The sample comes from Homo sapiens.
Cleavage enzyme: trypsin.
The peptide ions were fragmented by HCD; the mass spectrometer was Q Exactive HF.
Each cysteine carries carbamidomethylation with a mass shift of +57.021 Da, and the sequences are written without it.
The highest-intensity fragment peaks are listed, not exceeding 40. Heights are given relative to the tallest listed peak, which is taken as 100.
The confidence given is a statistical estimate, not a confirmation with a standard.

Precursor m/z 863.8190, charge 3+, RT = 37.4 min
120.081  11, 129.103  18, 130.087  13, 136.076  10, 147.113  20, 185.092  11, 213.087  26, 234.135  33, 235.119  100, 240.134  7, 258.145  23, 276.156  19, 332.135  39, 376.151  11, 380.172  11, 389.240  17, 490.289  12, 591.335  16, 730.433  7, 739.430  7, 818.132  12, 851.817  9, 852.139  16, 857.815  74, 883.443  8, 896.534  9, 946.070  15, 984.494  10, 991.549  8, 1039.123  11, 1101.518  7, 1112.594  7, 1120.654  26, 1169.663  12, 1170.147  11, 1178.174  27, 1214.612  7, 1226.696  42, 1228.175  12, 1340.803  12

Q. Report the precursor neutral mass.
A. Taking the proton mass 1.00728 off the m/z and then multiplying by 3 gives 2588.435 Da.

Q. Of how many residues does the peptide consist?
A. It contains 22 residues.

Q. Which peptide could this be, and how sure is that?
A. {"HPDYSVVLLLRLAKTYETTLEK": "fairly confident, 90%"}

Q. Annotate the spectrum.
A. 129.103 (y1-H2O), 130.087 (y1-NH3), 136.076 (Y immonium), 147.113 (y1), 185.092 (int. PD-CO), 213.087 (int. PD), 235.119 (b2), 258.145 (y2-H2O), 276.156 (y2), 332.135 (b3-H2O), 376.151 (int. PDY), 389.240 (y3), 490.289 (y4), 591.335 (y5), 730.433 (b13-H2O²⁺), 739.430 (b13²⁺), 818.132 (y21³⁺), 857.815 (parent-H2O³⁺), 883.443 (y7), 896.534 (y15²⁺), 946.070 (y16²⁺), 984.494 (y8), 991.549 (b17-NH3²⁺), 1039.123 (y18²⁺), 1112.594 (y9), 1120.654 (y19²⁺), 1169.663 (y20-NH3²⁺), 1178.174 (y20²⁺), 1226.696 (y21²⁺)